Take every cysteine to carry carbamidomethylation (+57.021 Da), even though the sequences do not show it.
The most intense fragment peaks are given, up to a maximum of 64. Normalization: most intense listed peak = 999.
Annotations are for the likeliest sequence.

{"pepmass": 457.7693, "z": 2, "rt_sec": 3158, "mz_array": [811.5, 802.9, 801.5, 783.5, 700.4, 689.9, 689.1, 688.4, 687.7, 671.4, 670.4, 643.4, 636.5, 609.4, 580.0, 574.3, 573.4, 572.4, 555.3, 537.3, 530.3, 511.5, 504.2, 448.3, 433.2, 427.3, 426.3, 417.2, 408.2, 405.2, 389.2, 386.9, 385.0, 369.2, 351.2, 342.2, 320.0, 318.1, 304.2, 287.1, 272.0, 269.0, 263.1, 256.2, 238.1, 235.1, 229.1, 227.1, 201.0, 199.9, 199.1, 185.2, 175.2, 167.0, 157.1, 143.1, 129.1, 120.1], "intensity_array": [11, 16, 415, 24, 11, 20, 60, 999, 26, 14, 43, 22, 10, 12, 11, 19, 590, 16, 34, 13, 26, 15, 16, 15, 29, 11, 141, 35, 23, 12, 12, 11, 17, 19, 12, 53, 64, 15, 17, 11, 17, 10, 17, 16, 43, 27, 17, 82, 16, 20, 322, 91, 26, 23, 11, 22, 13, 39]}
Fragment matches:
y1 +R[+10.0083] 185.2
y4 +GLA 426.3
y5 +F 573.4
y6 +D 688.4
y7 +L 801.5
b2 +IL 227.1
b3 +D 342.2
y2-H2O 238.1
y4-H2O 408.2
y5-H2O 555.3
y6-H2O 670.4
y7-H2O 783.5
a2 199.1
imm F 120.1
y4 M+1 427.3
y5 M+1 574.3
Peptide: ILDFGLAR[+10.0083] (highly likely); alternatively LIDFGLAR[+10.0083] (less likely); alternatively IIDFGLAR[+10.0083] (less likely)
The I/L forms fit the peaks equally well.
Modified residues: a heavy SILAC label on R8
Mass error: -2.2 ppm
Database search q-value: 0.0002
Observed mass: 913.524 Da
Stretches of unproven order: G5-A7

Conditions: Species: Homo sapiens. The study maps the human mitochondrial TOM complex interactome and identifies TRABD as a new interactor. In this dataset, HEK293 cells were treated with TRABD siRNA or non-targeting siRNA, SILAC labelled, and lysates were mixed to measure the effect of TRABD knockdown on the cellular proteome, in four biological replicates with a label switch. SILAC-labelled HEK293 Flp-In T-REx cells, siRNA knockdown for 72 h, equal lysate amounts mixed, urea lysis, reduction/alkylation, tryptic in-solution digestion; Vanquish Neo UHPLC coupled to Orbitrap Ascend Tribrid. The sample: strain: HEK293 Flp-In T-REx; material: whole cell lysate; medium: SILAC DMEM high glucose with 10% dialyzed FBS; time: 72 h after siRNA transfection; silac mix: TRABD siRNA versus non-targeting siRNA. The peptides come from proteins digested with trypsin. Spectra were recorded on Orbitrap Ascend using HCD fragmentation. Fragment masses are of low resolution, good to about 0.5 m/z.